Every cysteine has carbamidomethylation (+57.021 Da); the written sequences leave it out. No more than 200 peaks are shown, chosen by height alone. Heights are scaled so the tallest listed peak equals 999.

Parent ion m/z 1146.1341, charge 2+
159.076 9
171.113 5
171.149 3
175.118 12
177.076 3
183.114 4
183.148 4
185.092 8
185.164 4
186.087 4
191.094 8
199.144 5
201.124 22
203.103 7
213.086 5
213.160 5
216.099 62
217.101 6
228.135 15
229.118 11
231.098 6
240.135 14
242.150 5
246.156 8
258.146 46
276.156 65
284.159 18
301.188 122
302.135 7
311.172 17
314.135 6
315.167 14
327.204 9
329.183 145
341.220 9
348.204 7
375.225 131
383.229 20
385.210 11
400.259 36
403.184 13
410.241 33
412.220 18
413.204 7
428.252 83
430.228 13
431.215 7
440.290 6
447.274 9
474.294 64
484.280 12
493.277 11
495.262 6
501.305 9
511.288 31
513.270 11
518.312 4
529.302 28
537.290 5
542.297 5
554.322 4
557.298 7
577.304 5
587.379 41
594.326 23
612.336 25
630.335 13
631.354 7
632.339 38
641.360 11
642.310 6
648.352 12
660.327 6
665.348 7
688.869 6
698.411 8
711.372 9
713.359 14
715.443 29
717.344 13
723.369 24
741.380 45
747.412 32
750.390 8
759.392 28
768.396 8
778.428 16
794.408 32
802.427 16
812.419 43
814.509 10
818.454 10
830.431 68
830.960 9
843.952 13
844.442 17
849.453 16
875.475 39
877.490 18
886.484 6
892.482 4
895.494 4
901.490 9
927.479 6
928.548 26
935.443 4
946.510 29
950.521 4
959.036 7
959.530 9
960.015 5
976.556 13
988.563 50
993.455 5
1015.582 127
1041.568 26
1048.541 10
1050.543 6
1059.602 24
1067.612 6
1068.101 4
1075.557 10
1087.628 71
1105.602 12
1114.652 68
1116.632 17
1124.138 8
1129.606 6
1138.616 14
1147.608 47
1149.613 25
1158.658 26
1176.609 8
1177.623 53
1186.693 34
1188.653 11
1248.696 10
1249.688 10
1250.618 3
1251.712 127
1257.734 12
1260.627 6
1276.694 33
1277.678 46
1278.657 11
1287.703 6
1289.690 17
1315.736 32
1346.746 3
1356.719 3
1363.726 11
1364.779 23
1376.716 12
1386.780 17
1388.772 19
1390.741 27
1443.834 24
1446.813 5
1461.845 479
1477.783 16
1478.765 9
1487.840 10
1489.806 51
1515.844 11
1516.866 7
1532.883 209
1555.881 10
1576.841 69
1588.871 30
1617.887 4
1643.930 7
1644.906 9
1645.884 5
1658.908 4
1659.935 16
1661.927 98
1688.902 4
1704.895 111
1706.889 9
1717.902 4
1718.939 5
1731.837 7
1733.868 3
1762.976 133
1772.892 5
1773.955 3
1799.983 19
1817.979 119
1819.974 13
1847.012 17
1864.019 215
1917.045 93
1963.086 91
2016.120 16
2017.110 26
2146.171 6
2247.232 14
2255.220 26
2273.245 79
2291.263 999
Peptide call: TGGIVTTEAPIHVSNVQLVVEK
Estimated confidence: 99%
Precursor error: +0.2 ppm; Cleavages seen: 19 of 21; From protein: Large ribosomal subunit protein uL24 (rplX, A0ABY3Z3Q6); Position in protein: 56-77; Protein's organism: Streptomyces rimosus; Measured neutral mass: 2290.254 Da; Order taken from the database: T1-G2, E21-K22
Peak annotations: 276.156: y2, 375.225: y3, 474.294: y4, 587.379: y5, 715.443: y6, 814.509: y7, 928.548: y8, 1015.582: y9, 1114.652: y10, 1251.712: y11, 1461.845: y13, 1532.883: y14, 1661.927: y15, 1762.976: y16, 1864.019: y17, 1963.086: y18, 159.076: b2, 216.099: b3, 329.183: b4, 428.252: b5, 529.302: b6, 759.392: b8, 830.431: b9, 927.479: b10, 1177.623: b12, 1276.694: b13, 1363.726: b14, 1576.841: b16, 1704.895: b17, 1817.979: b18, 1917.045: b19, 959.036: b19 2+, 2016.120: b20, 258.146: y2-H2O, 698.411: y6-NH3, 1443.834: y13-H2O, 1515.844: y14-NH3, 1643.930: y15-H2O, 1644.906: y15-NH3, 1847.012: y17-NH3, 311.172: b4-H2O, 410.241: b5-H2O, 511.288: b6-H2O, 612.336: b7-H2O, 741.380: b8-H2O, 812.419: b9-H2O, 843.952: b17-H2O 2+, 844.442: b17-NH3 2+, 1799.983: b18-H2O, 950.521: b19-NH3 2+, 301.188: a4, 400.259: a5, 501.305: a6, 1248.696: a13, 2291.263: p, 171.113: internal GI, 171.149: internal VV-CO, 183.114: internal VT-H2O, 185.092: internal TT-H2O, 185.164: internal IV-CO, 199.144: internal VV, 201.124: internal VT, 203.103: internal TT, 213.086: internal TE-H2O, 213.160: internal IV, 228.135: internal VQ, 229.118: internal VE, 231.098: internal TE, 242.150: internal QL, 302.135: internal TEA, 327.204: internal GGIV, 341.220: internal VQL, 348.204: internal PIH, 403.184: internal TTEA, 431.215: internal VTTE, 440.290: internal VQLV, 447.274: internal PIHV, 648.352: internal PIHVSN, 217.101: b3 isotope, 959.530: b19 2+ isotope, 2017.110: b20 isotope

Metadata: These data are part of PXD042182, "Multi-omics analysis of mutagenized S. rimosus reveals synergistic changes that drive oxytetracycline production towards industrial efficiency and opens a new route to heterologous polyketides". Organism of origin: Streptomyces rimosus subsp. rimosus. Sample conditions: material: cells. The protease used was trypsin. Spectra from Q Exactive HF. Where isotope peaks gave a fragment's charge, it was converted to its singly charged m/z.